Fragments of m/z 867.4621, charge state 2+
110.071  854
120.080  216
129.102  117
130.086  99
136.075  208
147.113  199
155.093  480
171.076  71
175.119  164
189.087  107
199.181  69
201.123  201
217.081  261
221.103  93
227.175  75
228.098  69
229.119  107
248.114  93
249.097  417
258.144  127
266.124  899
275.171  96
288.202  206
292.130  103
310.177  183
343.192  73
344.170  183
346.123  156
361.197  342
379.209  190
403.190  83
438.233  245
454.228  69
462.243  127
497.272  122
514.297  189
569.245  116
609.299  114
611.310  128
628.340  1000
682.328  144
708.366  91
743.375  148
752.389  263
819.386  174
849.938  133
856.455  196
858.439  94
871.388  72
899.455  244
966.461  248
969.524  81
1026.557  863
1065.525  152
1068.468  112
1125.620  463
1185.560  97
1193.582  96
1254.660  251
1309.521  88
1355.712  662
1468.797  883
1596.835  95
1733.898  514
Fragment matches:
m/z 175.119: y1 +R
m/z 288.202: y2 +L
m/z 514.297: y4 +PE
m/z 628.340: y5 +N
m/z 856.455: y7 +LD
m/z 969.524: y8 +L
m/z 1026.557: y9 +G
m/z 1125.620: y10 +V
m/z 1254.660: y11 +E
m/z 1355.712: y12 +T
m/z 1468.797: y13 +L
m/z 266.124: b2 +HQ
m/z 379.209: b3 +L
m/z 609.299: b5 +TE
m/z 708.366: b6 +V
m/z 497.272: y4-NH3
m/z 611.310: y5-NH3
m/z 248.114: b2-H2O
m/z 249.097: b2-NH3
m/z 361.197: b3-H2O
m/z 462.243: b4-H2O
m/z 199.181: int(LL-CO)
m/z 201.123: int(EV-CO)
m/z 227.175: int(LL)
m/z 229.119: int(EV)
m/z 454.228: int(NPEL)
m/z 110.071: Imm-H
What it could be: {"HQLTEVGLLDNPELR": 0.99}
Modified residues: none
Elemental formula: C75H124N22O25
Monoisotopic mass: 1732.9108 Da
Precursor error: -0.7 ppm
Backbone bonds with an ion: 11 of 14
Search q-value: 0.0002
Neutral mass: 1732.910 Da
Stretches of unproven order: H1-Q2, L9-D10, P12-E13

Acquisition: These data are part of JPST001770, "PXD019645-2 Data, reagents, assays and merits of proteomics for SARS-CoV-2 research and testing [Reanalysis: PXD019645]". Digestion of the proteins employed trypsin. Instrument: Orbitrap Fusion Lumos.